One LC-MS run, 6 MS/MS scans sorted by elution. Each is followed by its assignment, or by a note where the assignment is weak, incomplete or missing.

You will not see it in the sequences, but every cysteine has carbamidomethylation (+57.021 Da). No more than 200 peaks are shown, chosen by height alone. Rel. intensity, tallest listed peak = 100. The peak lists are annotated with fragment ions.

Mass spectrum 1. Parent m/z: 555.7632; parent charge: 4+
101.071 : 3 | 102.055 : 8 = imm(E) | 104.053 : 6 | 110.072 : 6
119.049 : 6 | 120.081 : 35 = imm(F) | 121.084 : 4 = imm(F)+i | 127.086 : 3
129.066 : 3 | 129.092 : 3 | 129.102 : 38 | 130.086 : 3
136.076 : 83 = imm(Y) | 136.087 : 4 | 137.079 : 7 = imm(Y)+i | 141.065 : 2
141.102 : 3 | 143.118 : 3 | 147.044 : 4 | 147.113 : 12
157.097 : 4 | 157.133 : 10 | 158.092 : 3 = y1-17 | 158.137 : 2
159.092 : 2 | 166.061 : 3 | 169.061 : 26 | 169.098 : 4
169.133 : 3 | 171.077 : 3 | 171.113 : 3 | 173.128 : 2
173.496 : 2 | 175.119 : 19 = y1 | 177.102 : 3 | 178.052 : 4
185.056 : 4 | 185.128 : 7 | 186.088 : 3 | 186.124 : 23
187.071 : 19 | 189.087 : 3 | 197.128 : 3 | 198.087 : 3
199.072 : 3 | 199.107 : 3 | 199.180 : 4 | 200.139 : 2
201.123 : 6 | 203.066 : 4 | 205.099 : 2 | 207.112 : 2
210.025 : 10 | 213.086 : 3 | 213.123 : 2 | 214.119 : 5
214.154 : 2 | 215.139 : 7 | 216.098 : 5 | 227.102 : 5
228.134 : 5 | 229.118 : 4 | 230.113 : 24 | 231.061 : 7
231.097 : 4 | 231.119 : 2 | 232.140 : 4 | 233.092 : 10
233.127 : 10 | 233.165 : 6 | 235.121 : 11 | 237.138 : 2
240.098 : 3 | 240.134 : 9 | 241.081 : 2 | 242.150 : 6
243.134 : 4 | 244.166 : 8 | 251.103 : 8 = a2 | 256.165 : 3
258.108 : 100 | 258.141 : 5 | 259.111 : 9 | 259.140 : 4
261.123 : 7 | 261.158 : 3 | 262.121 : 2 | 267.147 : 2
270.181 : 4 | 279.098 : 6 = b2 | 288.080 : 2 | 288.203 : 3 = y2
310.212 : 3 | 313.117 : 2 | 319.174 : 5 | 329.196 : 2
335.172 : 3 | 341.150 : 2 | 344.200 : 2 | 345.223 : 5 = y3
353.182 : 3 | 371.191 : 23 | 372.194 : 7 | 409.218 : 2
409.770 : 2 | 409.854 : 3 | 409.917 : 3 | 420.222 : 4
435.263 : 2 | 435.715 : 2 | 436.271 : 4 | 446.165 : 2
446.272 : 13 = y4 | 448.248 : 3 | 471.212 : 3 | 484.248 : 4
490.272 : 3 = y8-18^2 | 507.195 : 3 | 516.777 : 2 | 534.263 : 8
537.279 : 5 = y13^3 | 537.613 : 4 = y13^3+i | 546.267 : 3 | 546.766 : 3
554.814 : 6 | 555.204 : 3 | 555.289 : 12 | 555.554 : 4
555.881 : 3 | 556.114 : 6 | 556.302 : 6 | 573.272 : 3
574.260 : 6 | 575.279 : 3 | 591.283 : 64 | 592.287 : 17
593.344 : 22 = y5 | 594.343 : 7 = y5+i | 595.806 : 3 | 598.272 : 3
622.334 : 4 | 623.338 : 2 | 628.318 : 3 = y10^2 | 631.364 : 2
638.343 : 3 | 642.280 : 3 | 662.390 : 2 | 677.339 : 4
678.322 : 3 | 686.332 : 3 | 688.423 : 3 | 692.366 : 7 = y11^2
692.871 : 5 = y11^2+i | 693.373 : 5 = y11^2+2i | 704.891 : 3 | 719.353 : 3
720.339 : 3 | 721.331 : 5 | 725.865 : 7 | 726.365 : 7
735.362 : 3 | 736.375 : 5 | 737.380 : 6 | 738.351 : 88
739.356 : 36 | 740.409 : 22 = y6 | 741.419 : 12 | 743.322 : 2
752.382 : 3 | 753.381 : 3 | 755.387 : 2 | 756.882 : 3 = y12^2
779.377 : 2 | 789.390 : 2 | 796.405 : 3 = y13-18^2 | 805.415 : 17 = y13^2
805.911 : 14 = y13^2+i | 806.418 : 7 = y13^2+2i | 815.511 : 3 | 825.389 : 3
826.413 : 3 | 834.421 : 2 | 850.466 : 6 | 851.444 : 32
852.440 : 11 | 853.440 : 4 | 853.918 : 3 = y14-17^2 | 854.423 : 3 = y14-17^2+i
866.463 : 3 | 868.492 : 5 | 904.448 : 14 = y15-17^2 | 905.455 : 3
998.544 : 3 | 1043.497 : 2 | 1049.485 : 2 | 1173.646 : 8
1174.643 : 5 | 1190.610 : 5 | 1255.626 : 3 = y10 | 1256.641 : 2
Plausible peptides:
#1 YDDTNPEKEEEKFFTGIR selected as M+2, 95%
Formula: C98H144N24O35
Backbone bonds with an ion: 11 of 17
Order taken from the database: Y1-D2, D3-N5, E9-K12

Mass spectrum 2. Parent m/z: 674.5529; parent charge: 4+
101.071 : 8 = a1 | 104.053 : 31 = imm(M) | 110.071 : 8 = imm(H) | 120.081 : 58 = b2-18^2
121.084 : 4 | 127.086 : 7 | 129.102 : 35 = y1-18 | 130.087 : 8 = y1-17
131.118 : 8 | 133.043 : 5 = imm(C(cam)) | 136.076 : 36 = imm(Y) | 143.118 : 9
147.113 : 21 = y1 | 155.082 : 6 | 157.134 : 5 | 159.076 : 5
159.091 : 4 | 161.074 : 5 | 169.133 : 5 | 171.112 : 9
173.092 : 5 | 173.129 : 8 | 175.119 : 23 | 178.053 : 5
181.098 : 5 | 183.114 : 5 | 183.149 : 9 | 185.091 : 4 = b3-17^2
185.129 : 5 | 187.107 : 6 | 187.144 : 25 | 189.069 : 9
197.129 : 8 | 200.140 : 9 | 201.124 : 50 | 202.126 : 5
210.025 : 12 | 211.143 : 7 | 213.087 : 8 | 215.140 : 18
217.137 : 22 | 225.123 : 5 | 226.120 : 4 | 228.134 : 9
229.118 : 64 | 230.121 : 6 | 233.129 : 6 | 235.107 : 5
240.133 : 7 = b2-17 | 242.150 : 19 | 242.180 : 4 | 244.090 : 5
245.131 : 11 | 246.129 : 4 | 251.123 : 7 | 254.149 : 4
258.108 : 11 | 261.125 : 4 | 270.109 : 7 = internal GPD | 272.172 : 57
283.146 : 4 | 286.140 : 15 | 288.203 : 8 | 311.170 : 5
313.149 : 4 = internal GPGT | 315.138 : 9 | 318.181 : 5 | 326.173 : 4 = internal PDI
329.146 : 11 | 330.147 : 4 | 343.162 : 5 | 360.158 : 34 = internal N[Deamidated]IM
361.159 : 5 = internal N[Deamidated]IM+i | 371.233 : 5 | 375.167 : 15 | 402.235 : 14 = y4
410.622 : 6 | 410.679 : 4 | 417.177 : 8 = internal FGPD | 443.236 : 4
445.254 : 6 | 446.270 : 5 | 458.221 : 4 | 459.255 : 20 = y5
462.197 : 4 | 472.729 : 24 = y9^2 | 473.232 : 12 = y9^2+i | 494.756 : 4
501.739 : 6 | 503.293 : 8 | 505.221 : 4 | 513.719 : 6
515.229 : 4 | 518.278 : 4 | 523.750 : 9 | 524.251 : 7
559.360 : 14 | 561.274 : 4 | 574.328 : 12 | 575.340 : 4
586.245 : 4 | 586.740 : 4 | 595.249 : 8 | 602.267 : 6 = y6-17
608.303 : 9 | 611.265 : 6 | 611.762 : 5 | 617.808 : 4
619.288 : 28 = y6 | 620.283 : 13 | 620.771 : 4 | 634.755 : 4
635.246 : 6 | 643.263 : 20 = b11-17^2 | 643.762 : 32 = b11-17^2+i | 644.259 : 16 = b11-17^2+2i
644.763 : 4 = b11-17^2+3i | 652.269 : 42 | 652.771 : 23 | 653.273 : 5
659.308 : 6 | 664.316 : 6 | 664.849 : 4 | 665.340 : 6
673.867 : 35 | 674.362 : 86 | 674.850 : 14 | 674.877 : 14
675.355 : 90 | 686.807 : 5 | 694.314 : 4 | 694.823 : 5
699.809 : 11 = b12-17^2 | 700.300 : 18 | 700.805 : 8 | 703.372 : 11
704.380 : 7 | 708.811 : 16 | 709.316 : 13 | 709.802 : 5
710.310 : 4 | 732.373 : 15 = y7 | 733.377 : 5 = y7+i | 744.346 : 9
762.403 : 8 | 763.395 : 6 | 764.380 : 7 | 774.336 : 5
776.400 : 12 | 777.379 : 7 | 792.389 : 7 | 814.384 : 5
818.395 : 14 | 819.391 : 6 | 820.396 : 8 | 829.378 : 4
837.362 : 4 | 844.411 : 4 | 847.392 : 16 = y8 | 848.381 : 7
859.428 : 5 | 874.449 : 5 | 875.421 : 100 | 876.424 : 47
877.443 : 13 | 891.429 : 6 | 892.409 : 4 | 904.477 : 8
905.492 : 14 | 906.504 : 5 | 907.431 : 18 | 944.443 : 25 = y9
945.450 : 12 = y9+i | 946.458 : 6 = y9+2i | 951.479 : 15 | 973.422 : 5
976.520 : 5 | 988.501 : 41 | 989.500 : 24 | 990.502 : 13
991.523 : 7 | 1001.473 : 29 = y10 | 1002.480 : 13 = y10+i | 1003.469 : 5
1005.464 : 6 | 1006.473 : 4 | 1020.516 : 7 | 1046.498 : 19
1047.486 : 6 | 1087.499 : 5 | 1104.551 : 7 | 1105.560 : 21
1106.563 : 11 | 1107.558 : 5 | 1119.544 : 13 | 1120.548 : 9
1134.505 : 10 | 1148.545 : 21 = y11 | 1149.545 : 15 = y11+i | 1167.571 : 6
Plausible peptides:
#1 QKEMHGESPYN[Deamidated]IMFGPDICGPGTK selected as M+1, 65%
#2 Q[Deamidated]KEMHGESPYNIMFGPDICGPGTK selected as M+1, 20%
#3 QKEMHGESPYNIMFGPDICGPGTK selected as M+2, 5%
Deamidation and a 13C precursor both add about 1 Da.
Protein: Calreticulin (DPMN_030533, A0A9D4RI67)

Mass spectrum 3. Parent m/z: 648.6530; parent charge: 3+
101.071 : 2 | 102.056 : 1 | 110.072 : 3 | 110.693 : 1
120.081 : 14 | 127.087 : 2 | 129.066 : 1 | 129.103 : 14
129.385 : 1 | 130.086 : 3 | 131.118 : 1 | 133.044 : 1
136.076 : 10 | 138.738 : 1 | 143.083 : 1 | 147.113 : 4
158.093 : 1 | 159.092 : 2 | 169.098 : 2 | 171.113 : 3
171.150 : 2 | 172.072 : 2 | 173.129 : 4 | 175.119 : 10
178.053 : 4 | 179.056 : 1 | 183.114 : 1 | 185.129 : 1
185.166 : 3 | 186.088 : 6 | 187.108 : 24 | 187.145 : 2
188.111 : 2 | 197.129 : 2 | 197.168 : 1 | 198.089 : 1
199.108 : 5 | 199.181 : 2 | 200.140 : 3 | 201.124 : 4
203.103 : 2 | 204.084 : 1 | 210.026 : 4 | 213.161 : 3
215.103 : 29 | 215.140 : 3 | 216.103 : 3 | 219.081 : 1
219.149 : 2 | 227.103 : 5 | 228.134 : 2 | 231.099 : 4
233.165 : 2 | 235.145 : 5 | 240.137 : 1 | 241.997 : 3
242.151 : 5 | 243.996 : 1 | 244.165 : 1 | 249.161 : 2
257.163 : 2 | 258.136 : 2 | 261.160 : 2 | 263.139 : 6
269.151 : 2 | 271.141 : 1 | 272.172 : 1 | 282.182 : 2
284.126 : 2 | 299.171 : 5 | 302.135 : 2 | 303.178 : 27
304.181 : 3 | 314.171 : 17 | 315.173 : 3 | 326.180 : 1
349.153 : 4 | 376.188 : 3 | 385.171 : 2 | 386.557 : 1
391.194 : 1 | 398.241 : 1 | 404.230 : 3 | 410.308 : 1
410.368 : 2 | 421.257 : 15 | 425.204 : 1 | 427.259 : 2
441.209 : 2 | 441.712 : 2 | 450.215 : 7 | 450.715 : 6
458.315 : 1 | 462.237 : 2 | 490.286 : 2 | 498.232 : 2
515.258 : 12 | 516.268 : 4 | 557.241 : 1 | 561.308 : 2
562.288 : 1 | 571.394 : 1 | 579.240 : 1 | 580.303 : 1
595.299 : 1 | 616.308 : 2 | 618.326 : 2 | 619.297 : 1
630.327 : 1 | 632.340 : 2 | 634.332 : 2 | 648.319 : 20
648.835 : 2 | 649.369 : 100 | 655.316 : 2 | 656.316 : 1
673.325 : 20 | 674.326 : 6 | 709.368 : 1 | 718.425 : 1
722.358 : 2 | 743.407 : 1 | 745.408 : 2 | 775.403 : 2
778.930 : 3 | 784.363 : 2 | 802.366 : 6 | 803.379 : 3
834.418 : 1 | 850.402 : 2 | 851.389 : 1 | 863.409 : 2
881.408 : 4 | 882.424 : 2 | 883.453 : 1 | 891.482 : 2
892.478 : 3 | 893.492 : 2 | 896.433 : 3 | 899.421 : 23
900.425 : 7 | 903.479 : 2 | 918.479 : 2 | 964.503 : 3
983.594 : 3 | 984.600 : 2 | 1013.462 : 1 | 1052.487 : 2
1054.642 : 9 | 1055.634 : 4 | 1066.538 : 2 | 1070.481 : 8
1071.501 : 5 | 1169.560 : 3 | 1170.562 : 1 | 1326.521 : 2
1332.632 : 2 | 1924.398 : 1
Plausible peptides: unknown

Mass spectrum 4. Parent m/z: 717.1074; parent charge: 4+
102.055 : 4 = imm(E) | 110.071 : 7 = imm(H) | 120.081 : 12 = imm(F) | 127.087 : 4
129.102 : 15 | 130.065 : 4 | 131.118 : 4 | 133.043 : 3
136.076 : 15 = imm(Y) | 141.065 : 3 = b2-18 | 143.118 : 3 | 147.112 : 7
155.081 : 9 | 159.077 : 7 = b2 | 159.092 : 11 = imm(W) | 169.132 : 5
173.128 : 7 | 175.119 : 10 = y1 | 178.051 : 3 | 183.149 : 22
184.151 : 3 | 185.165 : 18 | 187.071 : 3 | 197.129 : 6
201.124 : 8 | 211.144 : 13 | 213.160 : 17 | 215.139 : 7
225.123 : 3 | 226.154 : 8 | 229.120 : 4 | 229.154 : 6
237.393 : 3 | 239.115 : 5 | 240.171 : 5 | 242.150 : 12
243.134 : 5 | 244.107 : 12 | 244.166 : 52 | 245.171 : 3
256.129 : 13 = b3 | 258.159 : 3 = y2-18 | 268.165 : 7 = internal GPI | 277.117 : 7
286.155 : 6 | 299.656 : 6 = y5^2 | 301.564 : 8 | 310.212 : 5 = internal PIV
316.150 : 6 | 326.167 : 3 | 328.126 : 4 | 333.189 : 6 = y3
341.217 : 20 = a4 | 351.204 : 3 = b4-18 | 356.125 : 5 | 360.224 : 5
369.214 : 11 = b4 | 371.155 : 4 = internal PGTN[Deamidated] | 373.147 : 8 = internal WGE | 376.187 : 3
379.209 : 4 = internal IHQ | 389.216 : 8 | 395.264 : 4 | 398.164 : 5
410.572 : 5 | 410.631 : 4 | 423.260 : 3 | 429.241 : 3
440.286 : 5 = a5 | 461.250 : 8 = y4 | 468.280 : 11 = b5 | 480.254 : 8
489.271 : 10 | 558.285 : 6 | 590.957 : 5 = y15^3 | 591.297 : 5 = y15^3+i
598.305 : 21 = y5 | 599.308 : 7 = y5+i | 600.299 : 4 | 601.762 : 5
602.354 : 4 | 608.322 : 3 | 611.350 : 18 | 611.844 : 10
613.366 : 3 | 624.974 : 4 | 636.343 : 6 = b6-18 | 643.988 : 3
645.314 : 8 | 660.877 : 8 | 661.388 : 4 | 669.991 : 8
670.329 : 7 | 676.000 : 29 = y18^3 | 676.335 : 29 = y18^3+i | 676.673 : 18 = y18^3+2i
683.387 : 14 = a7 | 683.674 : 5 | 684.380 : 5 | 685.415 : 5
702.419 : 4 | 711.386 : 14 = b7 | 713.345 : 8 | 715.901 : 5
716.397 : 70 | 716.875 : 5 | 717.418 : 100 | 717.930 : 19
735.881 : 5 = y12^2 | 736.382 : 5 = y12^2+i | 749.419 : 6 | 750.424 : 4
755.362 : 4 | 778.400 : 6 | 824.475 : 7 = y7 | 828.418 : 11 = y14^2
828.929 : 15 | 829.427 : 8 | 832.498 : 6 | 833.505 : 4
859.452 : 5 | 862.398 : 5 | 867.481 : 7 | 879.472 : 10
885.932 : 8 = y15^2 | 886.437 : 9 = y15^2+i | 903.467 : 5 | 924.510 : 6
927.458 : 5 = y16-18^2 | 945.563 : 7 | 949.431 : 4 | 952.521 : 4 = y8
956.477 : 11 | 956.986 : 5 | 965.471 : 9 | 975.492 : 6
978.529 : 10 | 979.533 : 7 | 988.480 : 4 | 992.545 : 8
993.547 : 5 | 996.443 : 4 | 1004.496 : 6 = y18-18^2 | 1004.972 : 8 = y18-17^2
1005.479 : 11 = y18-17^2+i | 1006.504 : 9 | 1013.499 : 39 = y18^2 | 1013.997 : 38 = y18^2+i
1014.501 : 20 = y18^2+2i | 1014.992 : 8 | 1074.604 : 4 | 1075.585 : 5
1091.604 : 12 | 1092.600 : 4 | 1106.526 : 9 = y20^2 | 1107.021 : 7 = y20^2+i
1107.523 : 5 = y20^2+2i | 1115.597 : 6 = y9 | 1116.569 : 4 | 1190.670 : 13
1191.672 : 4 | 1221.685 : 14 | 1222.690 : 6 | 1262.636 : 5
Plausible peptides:
#1 TGPIVWGEPGTN[Deamidated]GQHAFYQLIHQGTR, 95%
Formula: C129H189N37O38
Precursor mass error: +0.4 ppm
Backbone bonds with an ion: 17 of 25
Protein: Glucose-6-phosphate isomerase (DPMN_173383, A0A9D4E2K9)
Order taken from the database: T1-G2, P9-T11, G13-Q14, H15-F17, G24-T25

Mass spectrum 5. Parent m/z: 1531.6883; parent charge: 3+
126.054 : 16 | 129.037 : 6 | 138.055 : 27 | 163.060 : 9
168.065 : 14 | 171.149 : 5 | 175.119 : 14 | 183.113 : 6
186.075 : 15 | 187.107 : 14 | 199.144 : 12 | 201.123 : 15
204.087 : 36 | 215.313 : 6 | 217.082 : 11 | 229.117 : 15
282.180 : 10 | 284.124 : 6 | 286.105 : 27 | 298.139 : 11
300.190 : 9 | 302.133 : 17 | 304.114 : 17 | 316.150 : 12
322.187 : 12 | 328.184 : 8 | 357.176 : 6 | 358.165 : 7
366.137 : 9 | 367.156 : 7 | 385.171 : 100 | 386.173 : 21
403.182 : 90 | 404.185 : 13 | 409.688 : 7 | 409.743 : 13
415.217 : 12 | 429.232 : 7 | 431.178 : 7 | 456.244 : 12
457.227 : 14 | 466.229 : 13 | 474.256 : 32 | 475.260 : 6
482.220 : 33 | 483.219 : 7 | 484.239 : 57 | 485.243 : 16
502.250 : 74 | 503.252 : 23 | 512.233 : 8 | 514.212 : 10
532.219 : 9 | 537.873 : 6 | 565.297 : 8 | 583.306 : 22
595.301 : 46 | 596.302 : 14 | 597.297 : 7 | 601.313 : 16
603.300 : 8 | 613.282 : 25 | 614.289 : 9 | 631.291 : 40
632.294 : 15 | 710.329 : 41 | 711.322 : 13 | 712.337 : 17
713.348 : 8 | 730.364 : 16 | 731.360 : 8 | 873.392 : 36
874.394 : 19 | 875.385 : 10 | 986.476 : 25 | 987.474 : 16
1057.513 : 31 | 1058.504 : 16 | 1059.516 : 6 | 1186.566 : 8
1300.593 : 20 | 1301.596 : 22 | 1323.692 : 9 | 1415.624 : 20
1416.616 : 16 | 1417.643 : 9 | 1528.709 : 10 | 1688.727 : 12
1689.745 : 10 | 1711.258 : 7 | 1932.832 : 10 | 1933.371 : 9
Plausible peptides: unknown

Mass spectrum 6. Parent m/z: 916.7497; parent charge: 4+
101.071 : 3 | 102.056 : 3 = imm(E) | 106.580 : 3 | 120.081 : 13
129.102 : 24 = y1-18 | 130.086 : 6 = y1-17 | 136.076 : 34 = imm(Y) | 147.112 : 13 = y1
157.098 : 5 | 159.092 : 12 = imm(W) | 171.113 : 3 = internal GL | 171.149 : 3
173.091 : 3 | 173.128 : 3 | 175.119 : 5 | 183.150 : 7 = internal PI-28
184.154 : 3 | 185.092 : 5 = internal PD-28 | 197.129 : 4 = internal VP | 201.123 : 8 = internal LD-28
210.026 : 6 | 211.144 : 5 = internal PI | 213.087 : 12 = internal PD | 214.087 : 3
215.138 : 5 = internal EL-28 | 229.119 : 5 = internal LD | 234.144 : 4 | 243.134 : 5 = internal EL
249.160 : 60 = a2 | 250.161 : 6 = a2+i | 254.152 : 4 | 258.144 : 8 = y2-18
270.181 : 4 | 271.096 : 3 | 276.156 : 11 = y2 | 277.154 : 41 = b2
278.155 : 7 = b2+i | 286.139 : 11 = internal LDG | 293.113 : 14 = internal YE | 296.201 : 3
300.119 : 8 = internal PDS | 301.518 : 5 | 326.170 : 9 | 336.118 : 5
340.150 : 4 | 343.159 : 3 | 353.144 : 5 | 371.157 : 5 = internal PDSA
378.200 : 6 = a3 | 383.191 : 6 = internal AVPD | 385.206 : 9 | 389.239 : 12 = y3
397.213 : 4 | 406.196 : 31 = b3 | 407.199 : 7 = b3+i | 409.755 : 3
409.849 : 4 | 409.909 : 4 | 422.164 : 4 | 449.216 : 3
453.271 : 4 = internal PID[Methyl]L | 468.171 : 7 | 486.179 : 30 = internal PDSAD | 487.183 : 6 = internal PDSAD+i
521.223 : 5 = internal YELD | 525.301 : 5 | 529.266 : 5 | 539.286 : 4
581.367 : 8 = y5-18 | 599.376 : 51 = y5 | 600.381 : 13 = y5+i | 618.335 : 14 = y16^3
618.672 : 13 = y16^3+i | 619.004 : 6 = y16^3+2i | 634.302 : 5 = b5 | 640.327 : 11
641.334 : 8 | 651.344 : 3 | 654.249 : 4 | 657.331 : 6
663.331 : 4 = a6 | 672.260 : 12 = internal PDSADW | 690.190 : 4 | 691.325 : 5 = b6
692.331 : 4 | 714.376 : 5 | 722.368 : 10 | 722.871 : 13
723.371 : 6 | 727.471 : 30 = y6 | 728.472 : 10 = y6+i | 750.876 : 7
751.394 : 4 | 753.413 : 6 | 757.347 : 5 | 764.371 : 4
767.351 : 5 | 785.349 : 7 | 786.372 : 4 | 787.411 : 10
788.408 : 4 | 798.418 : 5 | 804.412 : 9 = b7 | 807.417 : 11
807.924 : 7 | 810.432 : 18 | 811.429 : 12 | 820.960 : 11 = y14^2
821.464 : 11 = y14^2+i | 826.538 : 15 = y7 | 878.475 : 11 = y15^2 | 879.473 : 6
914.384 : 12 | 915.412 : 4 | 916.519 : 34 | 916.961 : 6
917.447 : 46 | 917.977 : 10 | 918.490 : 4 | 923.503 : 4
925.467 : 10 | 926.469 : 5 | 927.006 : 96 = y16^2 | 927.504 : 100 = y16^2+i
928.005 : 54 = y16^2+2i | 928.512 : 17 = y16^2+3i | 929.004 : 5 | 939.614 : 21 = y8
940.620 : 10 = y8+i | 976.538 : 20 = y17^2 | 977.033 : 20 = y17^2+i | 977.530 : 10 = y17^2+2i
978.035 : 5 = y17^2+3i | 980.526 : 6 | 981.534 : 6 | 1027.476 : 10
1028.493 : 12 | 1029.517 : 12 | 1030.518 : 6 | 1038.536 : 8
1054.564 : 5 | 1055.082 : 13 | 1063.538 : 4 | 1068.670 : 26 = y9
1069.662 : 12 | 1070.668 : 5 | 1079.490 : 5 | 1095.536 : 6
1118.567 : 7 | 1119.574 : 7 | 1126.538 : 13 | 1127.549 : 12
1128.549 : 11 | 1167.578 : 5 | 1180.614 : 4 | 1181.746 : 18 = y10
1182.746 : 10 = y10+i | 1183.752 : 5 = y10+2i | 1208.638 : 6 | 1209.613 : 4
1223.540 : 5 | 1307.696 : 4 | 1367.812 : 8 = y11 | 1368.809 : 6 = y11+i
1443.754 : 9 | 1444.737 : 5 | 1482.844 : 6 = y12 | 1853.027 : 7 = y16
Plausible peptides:
#1 LYELDGLKE[Methyl]GPID[Methyl]LGAVPDSADWLELVKPILEK, 55%
#2 LYELDGLK[Methyl]EGPID[Methyl]LGAVPDSADWLELVKPILEK, 20%
#3 LYELDGLK[Methyl]E[Methyl]GPIDLGAVPDSADWLELVKPILEK, 10%
Localization is not certain.
Protein: Ubiquitin carboxyl-terminal hydrolase (DPMN_151947, A0A9D4J7G5)

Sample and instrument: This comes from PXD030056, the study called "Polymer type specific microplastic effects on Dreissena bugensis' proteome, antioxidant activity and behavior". The sample is from Dreissena rostriformis bugensis. Sample details: material: digestive gland. The protease here was trypsin. Spectra were acquired on Q Exactive HF-X.